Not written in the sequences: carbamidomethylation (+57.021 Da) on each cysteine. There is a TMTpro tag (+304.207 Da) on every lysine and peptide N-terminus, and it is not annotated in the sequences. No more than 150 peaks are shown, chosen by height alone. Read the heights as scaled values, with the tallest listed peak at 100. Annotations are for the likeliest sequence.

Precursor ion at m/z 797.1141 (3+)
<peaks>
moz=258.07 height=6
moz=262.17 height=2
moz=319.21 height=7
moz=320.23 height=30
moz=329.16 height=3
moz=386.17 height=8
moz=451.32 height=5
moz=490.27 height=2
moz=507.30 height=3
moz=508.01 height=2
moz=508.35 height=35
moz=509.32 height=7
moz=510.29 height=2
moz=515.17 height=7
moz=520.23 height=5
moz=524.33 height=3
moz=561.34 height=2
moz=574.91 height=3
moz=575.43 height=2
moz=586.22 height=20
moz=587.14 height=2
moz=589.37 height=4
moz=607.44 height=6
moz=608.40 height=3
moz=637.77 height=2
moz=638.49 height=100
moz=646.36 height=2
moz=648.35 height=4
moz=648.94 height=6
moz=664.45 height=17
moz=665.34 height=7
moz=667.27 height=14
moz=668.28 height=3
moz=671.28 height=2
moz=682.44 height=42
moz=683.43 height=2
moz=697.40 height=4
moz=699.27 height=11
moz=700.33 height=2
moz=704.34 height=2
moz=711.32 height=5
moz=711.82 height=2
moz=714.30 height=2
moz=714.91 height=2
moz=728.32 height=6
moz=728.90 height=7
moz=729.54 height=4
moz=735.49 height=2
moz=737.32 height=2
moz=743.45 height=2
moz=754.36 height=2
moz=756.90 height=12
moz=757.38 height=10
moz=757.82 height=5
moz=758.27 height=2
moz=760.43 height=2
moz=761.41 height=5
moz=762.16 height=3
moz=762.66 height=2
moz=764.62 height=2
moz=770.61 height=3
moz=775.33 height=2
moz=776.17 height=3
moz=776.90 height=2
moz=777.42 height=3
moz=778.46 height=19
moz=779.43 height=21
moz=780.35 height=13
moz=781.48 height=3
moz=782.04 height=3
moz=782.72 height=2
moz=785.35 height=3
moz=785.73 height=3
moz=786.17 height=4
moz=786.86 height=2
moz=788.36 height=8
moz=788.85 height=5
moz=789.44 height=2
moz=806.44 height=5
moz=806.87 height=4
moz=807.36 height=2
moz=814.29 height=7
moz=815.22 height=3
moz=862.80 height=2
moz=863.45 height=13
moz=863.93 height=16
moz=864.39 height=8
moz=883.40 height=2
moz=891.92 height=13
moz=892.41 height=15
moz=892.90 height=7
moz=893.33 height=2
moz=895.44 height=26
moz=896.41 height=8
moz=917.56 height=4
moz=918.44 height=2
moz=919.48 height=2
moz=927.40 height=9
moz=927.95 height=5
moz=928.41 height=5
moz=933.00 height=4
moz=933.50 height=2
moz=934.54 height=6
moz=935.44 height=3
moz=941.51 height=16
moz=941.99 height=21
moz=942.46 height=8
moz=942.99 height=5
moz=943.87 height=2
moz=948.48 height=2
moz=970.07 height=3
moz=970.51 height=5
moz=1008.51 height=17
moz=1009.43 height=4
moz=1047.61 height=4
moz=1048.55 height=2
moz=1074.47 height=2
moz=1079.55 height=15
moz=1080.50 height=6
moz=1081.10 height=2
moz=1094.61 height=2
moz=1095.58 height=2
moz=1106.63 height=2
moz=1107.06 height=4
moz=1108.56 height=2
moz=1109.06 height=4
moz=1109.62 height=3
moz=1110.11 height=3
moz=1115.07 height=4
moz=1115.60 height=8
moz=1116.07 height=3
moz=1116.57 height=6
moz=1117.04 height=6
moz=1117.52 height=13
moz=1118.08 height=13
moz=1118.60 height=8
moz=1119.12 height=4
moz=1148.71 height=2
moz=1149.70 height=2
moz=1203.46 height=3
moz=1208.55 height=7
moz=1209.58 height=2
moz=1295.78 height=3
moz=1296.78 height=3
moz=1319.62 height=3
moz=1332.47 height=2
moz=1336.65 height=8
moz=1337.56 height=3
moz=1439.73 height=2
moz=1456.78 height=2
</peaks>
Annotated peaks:
451.32	y1
508.35	y2
607.44	y3
664.45	y4
778.46	y5
934.54	y7
1094.61	y8
1047.61	b6
1148.71	b7
1295.78	b8
756.90	b10²⁺
863.93	b12²⁺
941.99	b14²⁺
891.92	b13²⁺ or y14-H2O²⁺
509.32	y2 13C
608.40	y3 13C
665.34	y4 13C
935.44	y7 13C
1048.55	b6 13C
1149.70	b7 13C
1296.78	b8 13C
Likeliest peptide: QRPYVVTFCGVNGVGK
Match confidence: almost certain, 99%
Other candidates: none in contention
Elemental formula: C95[13C]14H175N25[15N]4O28S
Monoisotopic mass: 2388.3233 Da
Precursor mass error: -1.2 ppm
Share of listed intensity explained: 19%
Cleavages seen: 10 of 15
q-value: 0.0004
Source protein: Signal recognition particle receptor subunit alpha (SRPRA, P08240)
Residues: 416-431
Organism: Homo sapiens
Neutral mass: 2388.320 Da

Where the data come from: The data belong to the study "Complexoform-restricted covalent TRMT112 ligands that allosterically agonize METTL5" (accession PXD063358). Source species: Homo sapiens. Conditions of this sample: strain: Ramos; material: cells; extract: streptavidin enrichment of probe-labelled proteins (protein-directed ABPP); method: TMT multiplex, MS3, Orbitrap; multiplexed conditions: DMSO or competitors FWG-1A, FWG-1B, FWG-2A, FWG-2B (50 µM, 3 h) followed by alkyne probes FWG-3A, FWG-3B, FWG-4A, FWG-4B (10 µM, 1 h); fraction: 01. Protease for the digest: trypsin. Fragmented by CID. Fragment masses are of low resolution, good to about 0.5 m/z.